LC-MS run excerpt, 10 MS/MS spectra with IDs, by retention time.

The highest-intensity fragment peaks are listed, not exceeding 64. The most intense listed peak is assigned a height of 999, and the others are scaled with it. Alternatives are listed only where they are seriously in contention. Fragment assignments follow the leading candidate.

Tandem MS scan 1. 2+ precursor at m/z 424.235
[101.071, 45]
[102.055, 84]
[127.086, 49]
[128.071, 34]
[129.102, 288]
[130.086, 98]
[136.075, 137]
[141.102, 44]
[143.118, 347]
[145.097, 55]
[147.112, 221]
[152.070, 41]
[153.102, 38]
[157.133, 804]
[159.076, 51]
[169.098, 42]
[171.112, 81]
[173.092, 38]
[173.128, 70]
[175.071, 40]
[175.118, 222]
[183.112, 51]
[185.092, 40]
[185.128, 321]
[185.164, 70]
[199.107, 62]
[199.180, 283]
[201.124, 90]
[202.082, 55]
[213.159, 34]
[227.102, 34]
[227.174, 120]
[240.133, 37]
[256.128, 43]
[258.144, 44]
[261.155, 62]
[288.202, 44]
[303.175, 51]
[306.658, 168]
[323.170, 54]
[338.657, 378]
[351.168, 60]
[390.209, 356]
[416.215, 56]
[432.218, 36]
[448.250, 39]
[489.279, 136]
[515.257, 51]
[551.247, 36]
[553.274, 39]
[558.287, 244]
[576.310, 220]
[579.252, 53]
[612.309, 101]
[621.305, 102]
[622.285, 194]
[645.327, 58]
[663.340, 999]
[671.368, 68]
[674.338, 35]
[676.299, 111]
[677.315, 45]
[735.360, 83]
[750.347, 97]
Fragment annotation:
m/z 175.118: y1 +R
m/z 390.209: y4 +GSA
m/z 489.279: y5 +V
m/z 576.310: y6 +S
m/z 663.340: y7 +S
m/z 185.128: b2 +AL
m/z 645.327: y7-H2O
m/z 323.170: y7-H2O 2+
m/z 157.133: a2
Hits:
1. ALSSVGSAR | confident
Elemental formula: C34H62N12O13 | Bond coverage: 5 of 8 | Neutral mass: 846.455 Da

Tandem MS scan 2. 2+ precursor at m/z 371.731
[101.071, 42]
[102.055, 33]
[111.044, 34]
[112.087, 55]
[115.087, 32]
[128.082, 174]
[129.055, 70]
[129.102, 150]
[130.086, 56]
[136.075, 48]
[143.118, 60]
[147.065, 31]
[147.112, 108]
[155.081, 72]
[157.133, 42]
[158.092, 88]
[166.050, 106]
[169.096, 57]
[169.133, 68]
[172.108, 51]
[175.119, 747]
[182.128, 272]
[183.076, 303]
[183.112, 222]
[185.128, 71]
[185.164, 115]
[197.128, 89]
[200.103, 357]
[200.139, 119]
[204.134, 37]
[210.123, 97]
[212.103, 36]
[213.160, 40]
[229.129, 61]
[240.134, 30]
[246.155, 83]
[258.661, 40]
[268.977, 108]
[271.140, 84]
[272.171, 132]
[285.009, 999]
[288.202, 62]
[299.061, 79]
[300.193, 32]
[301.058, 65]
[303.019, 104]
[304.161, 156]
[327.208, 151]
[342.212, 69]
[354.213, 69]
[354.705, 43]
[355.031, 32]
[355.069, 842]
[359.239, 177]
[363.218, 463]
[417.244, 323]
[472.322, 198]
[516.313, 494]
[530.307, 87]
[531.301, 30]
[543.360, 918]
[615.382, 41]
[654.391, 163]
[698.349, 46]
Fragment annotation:
m/z 175.119: y1 +R
m/z 246.155: y2 +A
m/z 359.239: y3 +L
m/z 472.322: y4 +I
m/z 543.360: y5 +A
m/z 200.103: b2 +AQ
m/z 271.140: b3 +A
m/z 158.092: y1-NH3
m/z 229.129: y2-NH3
m/z 342.212: y3-NH3
m/z 654.391: y6-NH3
m/z 183.076: b2-NH3
m/z 172.108: a2
m/z 363.218: parent-NH3 2+
m/z 101.071: immonium Q
m/z 112.087: immonium R-NH3
Hits:
1. AQAILAR | confident
Elemental formula: C32H59N11O9 | Bond coverage: 5 of 6 | Neutral mass: 741.447 Da

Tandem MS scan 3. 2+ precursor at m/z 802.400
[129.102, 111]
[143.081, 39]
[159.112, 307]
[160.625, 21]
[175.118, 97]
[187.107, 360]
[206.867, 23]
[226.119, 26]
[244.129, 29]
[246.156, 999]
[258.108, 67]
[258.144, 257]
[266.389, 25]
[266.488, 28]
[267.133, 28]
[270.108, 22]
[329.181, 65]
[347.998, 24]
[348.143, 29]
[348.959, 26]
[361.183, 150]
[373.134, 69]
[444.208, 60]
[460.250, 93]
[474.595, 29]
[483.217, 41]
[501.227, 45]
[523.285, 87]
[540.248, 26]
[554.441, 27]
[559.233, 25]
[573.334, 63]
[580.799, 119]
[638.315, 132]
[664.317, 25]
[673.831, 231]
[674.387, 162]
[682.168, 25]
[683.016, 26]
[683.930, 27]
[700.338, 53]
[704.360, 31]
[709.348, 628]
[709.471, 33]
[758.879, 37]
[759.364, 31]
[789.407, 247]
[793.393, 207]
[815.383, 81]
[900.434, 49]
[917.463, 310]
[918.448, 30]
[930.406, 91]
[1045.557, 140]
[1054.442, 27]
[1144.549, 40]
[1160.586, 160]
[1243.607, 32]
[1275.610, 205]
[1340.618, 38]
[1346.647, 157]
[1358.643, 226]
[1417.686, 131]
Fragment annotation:
m/z 175.118: y1 +R
m/z 246.156: y2 +A
m/z 361.183: y3 +D
m/z 460.250: y4 +V
m/z 573.334: y5 +L
m/z 674.387: y6 +T
m/z 789.407: y7 +D
m/z 917.463: y8 +Q
m/z 1045.557: y9 +K
m/z 523.285: y9 2+
m/z 1160.586: y10 +D
m/z 580.799: y10 2+
m/z 1275.610: y11 +D
m/z 638.315: y11 2+
m/z 1346.647: y12 +A
m/z 673.831: y12 2+
m/z 1417.686: y13 +A
m/z 709.348: y13 2+
m/z 758.879: y14 2+ +V
m/z 187.107: b2 +SV
m/z 258.144: b3 +A
m/z 329.181: b4 +A
m/z 444.208: b5 +D
m/z 559.233: b6 +D
m/z 815.383: b8 +KQ
m/z 930.406: b9 +D
m/z 1144.549: b11 +TL
m/z 1243.607: b12 +V
m/z 1358.643: b13 +D
m/z 900.434: y8-NH3
m/z 700.338: y13-H2O 2+
m/z 1340.618: b13-H2O
m/z 159.112: a2
m/z 793.393: parent-H2O 2+
m/z 143.081: int AA
m/z 244.129: int DK
m/z 258.108: int AAD
m/z 373.134: int AADD
Hits:
1. SVAADDKQDTLVDAR | confident
Elemental formula: C65H110N20O27 | Bond coverage: 14 of 14 | Neutral mass: 1602.785 Da

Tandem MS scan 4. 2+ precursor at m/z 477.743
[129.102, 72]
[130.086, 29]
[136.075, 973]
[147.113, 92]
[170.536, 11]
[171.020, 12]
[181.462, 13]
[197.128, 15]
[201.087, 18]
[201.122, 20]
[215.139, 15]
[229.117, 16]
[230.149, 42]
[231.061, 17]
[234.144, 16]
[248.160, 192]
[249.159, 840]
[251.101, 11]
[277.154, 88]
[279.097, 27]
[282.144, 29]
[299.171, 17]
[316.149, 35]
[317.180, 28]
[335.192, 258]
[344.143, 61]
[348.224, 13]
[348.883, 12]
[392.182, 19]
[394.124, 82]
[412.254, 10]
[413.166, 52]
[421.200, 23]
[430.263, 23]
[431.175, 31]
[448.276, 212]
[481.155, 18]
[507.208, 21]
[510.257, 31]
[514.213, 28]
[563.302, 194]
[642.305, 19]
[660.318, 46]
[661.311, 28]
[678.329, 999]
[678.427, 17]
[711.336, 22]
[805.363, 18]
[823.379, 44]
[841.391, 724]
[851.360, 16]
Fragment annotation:
m/z 147.113: y1 +K
m/z 248.160: y2 +T
m/z 335.192: y3 +S
m/z 448.276: y4 +L
m/z 563.302: y5 +D
m/z 678.329: y6 +D
m/z 841.391: y7 +Y
m/z 421.200: y7 2+
m/z 277.154: b2 +LY
m/z 392.182: b3 +D
m/z 507.208: b4 +D
m/z 129.102: y1-H2O
m/z 130.086: y1-NH3
m/z 230.149: y2-H2O
m/z 317.180: y3-H2O
m/z 430.263: y4-H2O
m/z 660.318: y6-H2O
m/z 823.379: y7-H2O
m/z 249.159: a2
m/z 201.122: int LS
m/z 229.117: int DL
m/z 231.061: int DD
m/z 251.101: int YD-CO
m/z 279.097: int YD
m/z 316.149: int DLS
m/z 344.143: int DDL
m/z 394.124: int YDD
m/z 431.175: int DDLS
m/z 136.075: immonium Y
Hits:
1. LYDDLSTK | confident
Elemental formula: C42H67N9O16 | Bond coverage: 7 of 7 | Neutral mass: 953.471 Da

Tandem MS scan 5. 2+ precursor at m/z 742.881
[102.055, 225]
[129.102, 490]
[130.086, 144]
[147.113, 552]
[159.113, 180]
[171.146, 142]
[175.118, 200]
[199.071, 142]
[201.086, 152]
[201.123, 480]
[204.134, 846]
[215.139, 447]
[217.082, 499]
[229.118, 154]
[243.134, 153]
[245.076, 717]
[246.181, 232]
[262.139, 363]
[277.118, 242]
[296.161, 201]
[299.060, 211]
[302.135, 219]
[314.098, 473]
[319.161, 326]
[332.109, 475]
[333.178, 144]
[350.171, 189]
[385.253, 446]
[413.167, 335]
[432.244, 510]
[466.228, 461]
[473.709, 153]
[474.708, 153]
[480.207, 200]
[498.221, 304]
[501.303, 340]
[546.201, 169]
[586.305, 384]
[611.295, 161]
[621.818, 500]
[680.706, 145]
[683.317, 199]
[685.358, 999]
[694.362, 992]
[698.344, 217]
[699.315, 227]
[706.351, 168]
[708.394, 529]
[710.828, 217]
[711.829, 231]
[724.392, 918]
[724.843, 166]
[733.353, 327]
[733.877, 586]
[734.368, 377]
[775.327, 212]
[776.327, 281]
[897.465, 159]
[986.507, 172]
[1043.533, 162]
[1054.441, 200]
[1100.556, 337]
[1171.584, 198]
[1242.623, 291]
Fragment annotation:
m/z 147.113: y1 +K
m/z 204.134: y2 +G
m/z 333.178: y3 +E
m/z 986.507: y9
m/z 1043.533: y10 +G
m/z 1100.556: y11 +G
m/z 1171.584: y12 +A
m/z 586.305: y12 2+
m/z 1242.623: y13 +A
m/z 621.818: y13 2+
m/z 243.134: b2 +EI
m/z 129.102: y1-H2O
m/z 130.086: y1-NH3
m/z 296.161: b3-H2O
m/z 102.055: a1
m/z 215.139: a2
m/z 733.877: parent-H2O 2+
m/z 734.368: parent-NH3 2+
Hits:
1. EIAAGGPAKDELEGK | confident
Elemental formula: C63H105N17O24 | Bond coverage: 8 of 14 | From protein: Activator of Hsp90 ATPase AHSA1-like N-terminal domain-containing protein (AXG93_4022s1090, A0A176VZB0) | Protein's organism: Marchantia polymorpha | Neutral mass: 1483.747 Da

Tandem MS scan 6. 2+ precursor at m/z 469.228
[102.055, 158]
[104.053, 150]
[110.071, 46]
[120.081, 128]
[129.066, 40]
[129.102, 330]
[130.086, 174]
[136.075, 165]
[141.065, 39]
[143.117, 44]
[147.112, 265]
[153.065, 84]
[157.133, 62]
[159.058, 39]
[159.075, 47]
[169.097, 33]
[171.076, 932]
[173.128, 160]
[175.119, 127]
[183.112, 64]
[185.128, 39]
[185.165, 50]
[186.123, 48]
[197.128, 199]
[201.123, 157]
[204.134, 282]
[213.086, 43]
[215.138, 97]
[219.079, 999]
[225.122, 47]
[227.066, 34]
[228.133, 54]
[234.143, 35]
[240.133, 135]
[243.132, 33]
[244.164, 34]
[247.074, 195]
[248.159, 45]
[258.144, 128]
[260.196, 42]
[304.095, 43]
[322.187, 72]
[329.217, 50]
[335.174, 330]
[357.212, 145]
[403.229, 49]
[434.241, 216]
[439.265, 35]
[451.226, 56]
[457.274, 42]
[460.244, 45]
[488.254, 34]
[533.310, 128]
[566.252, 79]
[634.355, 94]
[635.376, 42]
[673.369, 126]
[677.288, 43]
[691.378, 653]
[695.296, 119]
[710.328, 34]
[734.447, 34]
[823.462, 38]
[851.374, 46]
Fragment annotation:
m/z 147.112: y1 +K
m/z 204.134: y2 +G
m/z 335.174: y3 +M
m/z 434.241: y4 +V
m/z 533.310: y5 +V
m/z 634.355: y6 +T
m/z 691.378: y7 +G
m/z 247.074: b2 +DM
m/z 304.095: b3 +G
m/z 129.102: y1-H2O
m/z 130.086: y1-NH3
m/z 186.123: y2-H2O
m/z 673.369: y7-H2O
m/z 219.079: a2
m/z 141.065: int GT-H2O
m/z 159.075: int GT
m/z 173.128: int TV-CO
m/z 183.112: int TV-H2O
m/z 201.123: int TV
m/z 240.133: int GTV-H2O
m/z 258.144: int GTV
m/z 357.212: int GTVV
m/z 104.053: immonium M
Hits:
1. DMGTVVMGK | confident
Elemental formula: C38H68N10O13S2 | Bond coverage: 7 of 8 | Neutral mass: 936.441 Da

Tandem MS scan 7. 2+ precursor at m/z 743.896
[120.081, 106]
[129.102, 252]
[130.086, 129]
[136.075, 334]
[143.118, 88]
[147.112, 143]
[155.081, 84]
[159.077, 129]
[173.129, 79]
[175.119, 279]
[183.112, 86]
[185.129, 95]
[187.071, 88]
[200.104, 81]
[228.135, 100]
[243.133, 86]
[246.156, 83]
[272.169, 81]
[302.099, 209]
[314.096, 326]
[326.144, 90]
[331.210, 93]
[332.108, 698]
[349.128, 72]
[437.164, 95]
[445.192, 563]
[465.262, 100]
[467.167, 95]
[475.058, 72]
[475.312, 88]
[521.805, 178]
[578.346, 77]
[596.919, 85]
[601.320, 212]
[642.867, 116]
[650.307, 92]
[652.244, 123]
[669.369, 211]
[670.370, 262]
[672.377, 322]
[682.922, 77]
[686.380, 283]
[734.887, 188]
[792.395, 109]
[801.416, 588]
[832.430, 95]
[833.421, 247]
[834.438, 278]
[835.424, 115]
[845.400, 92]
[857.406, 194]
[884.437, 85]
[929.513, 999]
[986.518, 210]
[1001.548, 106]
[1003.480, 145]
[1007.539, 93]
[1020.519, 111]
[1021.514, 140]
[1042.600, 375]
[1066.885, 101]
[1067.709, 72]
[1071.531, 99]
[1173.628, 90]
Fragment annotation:
m/z 175.119: y1 +R
m/z 331.210: y3 +GV
m/z 672.377: y6 +NNL
m/z 801.416: y7 +E
m/z 929.513: y8 +K
m/z 465.262: y8 2+
m/z 1042.600: y9 +I
m/z 521.805: y9 2+
m/z 578.346: y10 2+ +L
m/z 642.867: y11 2+ +E
m/z 332.108: b3 +DSE
m/z 445.192: b4 +L
m/z 686.380: b6 +IK
m/z 314.096: b3-H2O
m/z 734.887: parent-H2O 2+
m/z 228.135: int NL
m/z 243.133: int EL
Hits:
1. DSELIKENNLGVR | confident
Elemental formula: C62H107N19O23 | Bond coverage: 8 of 12 | From protein: isopentenyl-diphosphate Delta-isomerase (AXG93_745s1210, A0A176VQY4) | Protein's organism: Marchantia polymorpha | Neutral mass: 1485.777 Da

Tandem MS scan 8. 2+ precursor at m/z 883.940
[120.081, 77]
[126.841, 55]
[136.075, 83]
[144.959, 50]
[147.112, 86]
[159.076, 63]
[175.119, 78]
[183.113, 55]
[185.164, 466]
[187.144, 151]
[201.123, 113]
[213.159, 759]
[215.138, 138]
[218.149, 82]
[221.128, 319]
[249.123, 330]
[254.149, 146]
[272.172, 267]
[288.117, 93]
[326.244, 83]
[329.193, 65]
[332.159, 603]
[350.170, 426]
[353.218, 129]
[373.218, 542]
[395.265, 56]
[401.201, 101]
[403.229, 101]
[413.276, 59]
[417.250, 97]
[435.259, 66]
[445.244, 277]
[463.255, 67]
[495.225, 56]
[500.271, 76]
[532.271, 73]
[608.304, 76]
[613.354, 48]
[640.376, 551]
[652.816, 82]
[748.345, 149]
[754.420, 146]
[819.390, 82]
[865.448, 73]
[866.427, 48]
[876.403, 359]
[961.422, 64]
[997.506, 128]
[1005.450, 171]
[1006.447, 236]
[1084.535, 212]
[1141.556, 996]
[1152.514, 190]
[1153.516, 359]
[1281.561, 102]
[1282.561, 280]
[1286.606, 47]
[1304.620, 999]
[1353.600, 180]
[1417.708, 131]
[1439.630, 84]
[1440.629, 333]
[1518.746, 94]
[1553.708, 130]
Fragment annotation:
m/z 175.119: y1 +R
m/z 272.172: y2 +P
m/z 373.218: y3 +T
m/z 640.376: y6 +PGI
m/z 754.420: y7 +N
m/z 997.506: y9 +DQ
m/z 1084.535: y10 +S
m/z 1141.556: y11 +G
m/z 1304.620: y12 +Y
m/z 652.816: y12 2+
m/z 1417.708: y13 +I
m/z 1518.746: y14 +T
m/z 249.123: b2 +TF
m/z 350.170: b3 +T
m/z 463.255: b4 +I
m/z 1281.561: b12
m/z 865.448: y8-NH3
m/z 1286.606: y12-H2O
m/z 332.159: b3-H2O
m/z 445.244: b4-H2O
m/z 608.304: b5-H2O
m/z 221.128: a2
m/z 435.259: a4
m/z 187.144: int TI-CO
m/z 215.138: int TI
m/z 120.081: immonium F
m/z 136.075: immonium Y
Hits:
1. TFTIYGSDQNPGITPR | confident
Elemental formula: C78H119N21O26 | Bond coverage: 12 of 15 | From protein: Kinesin-like calmodulin-binding protein (AXG93_4225s1170, A0A176WSK4) | Protein's organism: Marchantia polymorpha | Neutral mass: 1765.865 Da
Further peaks fit a co-eluting peptide: LVISAEFEGASEENAAK, 2+, precursor 882.94. Ions: y1 147.112, b2 213.159, y2 218.149, b3 326.244, y4 403.229, b4 413.276, y5 532.271, b6 613.354, y7 748.345, y9 876.403, y10 1005.450, y11 1152.514, y14 1439.630

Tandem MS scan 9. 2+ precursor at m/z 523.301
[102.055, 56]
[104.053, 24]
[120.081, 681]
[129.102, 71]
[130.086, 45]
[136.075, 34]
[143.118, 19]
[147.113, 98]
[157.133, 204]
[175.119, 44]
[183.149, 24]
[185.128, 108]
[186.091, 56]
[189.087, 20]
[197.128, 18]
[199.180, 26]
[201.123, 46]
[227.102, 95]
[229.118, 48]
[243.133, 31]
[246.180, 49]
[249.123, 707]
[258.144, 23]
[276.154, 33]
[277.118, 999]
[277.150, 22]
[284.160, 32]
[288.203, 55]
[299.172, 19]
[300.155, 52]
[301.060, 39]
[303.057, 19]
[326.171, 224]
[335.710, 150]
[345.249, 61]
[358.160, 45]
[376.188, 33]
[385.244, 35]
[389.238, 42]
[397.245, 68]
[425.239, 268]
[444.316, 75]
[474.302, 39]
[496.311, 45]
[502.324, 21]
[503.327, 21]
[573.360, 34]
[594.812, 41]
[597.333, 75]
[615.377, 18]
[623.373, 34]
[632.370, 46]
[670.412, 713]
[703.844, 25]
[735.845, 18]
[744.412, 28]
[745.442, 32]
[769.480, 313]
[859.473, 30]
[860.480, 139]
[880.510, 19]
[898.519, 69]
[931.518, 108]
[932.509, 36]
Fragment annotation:
m/z 147.113: y1 +K
m/z 246.180: y2 +V
m/z 345.249: y3 +V
m/z 444.316: y4 +V
m/z 573.360: y5 +E
m/z 670.412: y6 +P
m/z 335.710: y6 2+
m/z 769.480: y7 +V
m/z 385.244: y7 2+
m/z 898.519: y8 +E
m/z 277.118: b2 +FE
m/z 376.188: b3 +V
m/z 129.102: y1-H2O
m/z 130.086: y1-NH3
m/z 880.510: y8-H2O
m/z 249.123: a2
m/z 197.128: int VP
m/z 201.123: int EV-CO
m/z 227.102: int PE
m/z 229.118: int EV
m/z 326.171: int EVP
m/z 425.239: int VPEV
m/z 102.055: immonium E
m/z 120.081: immonium F
Hits:
1. FEVPEVVVK | confident
Elemental formula: C50H80N10O14 | Bond coverage: 8 of 8 | From protein: Probable glucan 1,3-alpha-glucosidase (AXG93_2139s1020, A0A176WKH6) | Protein's organism: Marchantia polymorpha | Neutral mass: 1044.587 Da

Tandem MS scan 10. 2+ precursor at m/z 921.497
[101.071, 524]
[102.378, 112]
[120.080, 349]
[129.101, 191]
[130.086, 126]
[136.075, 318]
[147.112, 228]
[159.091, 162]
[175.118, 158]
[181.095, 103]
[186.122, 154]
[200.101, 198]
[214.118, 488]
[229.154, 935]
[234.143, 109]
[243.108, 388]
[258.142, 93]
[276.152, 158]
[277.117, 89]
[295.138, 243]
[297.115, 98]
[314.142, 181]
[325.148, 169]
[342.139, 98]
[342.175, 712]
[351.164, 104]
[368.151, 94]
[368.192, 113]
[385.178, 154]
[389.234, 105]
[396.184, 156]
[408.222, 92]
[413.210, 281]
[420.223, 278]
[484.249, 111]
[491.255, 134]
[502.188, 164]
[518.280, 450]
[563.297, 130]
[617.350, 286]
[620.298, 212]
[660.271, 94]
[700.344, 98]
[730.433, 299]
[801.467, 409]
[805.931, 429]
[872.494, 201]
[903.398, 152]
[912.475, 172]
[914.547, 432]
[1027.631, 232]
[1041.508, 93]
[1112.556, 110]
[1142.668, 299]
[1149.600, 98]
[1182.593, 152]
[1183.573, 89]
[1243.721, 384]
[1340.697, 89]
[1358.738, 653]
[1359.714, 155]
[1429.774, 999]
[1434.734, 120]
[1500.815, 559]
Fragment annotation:
m/z 147.112: y1 +K
m/z 276.152: y2 +E
m/z 389.234: y3 +I
m/z 518.280: y4 +E
m/z 617.350: y5 +V
m/z 730.433: y6 +L
m/z 801.467: y7 +A
m/z 914.547: y8 +L
m/z 1027.631: y9 +I
m/z 1142.668: y10 +D
m/z 1243.721: y11 +T
m/z 1358.738: y12 +D
m/z 1429.774: y13 +A
m/z 1500.815: y14 +A
m/z 214.118: b2 +VN
m/z 342.175: b3 +Q
m/z 413.210: b4 +A
m/z 484.249: b5 +A
m/z 1041.508: b10
m/z 1112.556: b11 +A
m/z 129.101: y1-H2O
m/z 130.086: y1-NH3
m/z 258.142: y2-H2O
m/z 805.931: y15-H2O 2+
m/z 325.148: b3-NH3
m/z 396.184: b4-NH3
m/z 186.122: a2
m/z 912.475: parent-H2O 2+
m/z 200.101: int QA
m/z 243.108: int NQ
m/z 314.142: int NQA
m/z 101.071: immonium Q
Hits:
1. VNQAADTDILALVEIEK | confident
Elemental formula: C80H136N20O29 | Bond coverage: 15 of 16 | From protein: Aminotransferase class I/classII large domain-containing protein (AXG93_496s1190, A0A176VR21) | Protein's organism: Marchantia polymorpha | Neutral mass: 1840.979 Da

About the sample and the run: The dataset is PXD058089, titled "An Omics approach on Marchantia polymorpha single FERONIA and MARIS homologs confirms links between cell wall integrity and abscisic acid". Species: Marchantia polymorpha. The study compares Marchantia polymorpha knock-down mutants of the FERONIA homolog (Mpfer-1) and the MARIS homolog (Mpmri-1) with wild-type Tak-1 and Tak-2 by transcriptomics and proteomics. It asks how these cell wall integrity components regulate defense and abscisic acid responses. Recorded for this sample: run type: fraction series; material: thallus with rhizoids; pooled conditions: Tak-1, Tak-2, Mpfer-1, Mpmri-1; extract: strong cation exchange fractionation; fraction: SCX fraction 5. The enzyme used for digestion was trypsin. Acquisition details: instrument Q Exactive Plus, fragmentation HCD.